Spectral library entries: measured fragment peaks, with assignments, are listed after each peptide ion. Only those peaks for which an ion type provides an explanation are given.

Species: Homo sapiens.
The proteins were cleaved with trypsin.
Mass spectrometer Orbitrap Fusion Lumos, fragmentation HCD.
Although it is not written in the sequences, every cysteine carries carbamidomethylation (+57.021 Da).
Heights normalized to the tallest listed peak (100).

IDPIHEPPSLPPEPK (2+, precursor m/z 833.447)
* 147.1127: 5 = y1+
* 183.1491: 9 = int(PI-CO)
* 195.1130: 3 = int(PP)
* 211.1441: 2 = int(PI)
* 226.1552: 7 = y2-H2O+
* 227.1033: 3 = int(EP)
* 229.1191: 3 = b2+
* 239.1143: 6 = int(HE-CO)
* 244.1659: 39 = y2+
* 249.0984: 7 = int(HE-H2O)
* 251.1503: 2 = int(IH)
* 267.1091: 22 = int(HE)
* 298.1763: 2 = a3+
* 324.1560: 20 = int(EPP)
* 326.1713: 11 = b3+
* 348.2038: 12 = int(PIH)
* 355.1982: 5 = y3-H2O+
* 380.1941: 3 = int(IHE)
* 395.2296: 8 = int(PPSL)
* 463.2312: 3 = int(DPIH)
* 470.2615: 9 = y4+
* 477.2465: 19 = int(PIHE)
* 481.2711: 6 = y9++
* 548.3195: 8 = a5+
* 549.3069: 7 = y5-H2O+
* 567.3146: 81 = y5+
* 574.2962: 2 = int(PIHEP)
* 576.3154: 14 = b5+
* 614.3226: 8 = y11++
* 677.3617: 5 = a6+
* 680.3951: 4 = y6+
* 705.3580: 31 = b6+
* 767.4253: 3 = y7+
* 864.4821: 10 = y8+
* 943.5198: 5 = y9-H2O+
* 961.5353: 100 = y9+
* 968.4908: 3 = b9-H2O+
* 986.4964: 4 = b9+
* 1071.5776: 3 = a10+
* 1072.5690: 6 = y10-H2O+
* 1081.5665: 4 = b10-H2O+
* 1090.5769: 12 = y10+
* 1099.5787: 6 = b10+
* 1227.6348: 12 = y11+
* 1422.7217: 3 = b13+
Confidence in the match: 0.99

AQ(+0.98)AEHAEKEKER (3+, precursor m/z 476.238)
* 173.0923: 72 = a2+
* 175.1191: 23 = y1+
* 183.0764: 13 = b2-H2O+
* 201.0872: 37 = b2+
* 209.1038: 11 = int(HA)
* 267.1086: 7 = int(EH)
* 304.1612: 7 = y2+
* 320.1354: 10 = int(AEH-H2O)
* 338.1469: 25 = int(AEH)
* 345.2006: 7 = y5++
* 400.7174: 6 = y6-H2O++
* 409.1833: 11 = int(AEHA)
* 409.5406: 6 = y10+++
* 409.8789: 7 = y10+++ 13C
* 432.2578: 27 = y3+
* 445.2417: 15 = y7++
* 504.7659: 7 = y8-H2O++
* 505.2620: 7 = y8-NH3++
* 513.7708: 97 = y8++
* 538.2269: 10 = b5+
* 561.2991: 29 = y4+
* 569.2880: 14 = y9-H2O++
* 578.2912: 24 = y9++
* 613.8104: 100 = y10++
* 669.3273: 34 = y11-H2O++
* 678.3322: 25 = y11++
* 689.3948: 22 = y5+
* 818.4376: 36 = y6+
* 889.4744: 62 = y7+
* 1026.5377: 8 = y8+
Confidence in the match: 0.99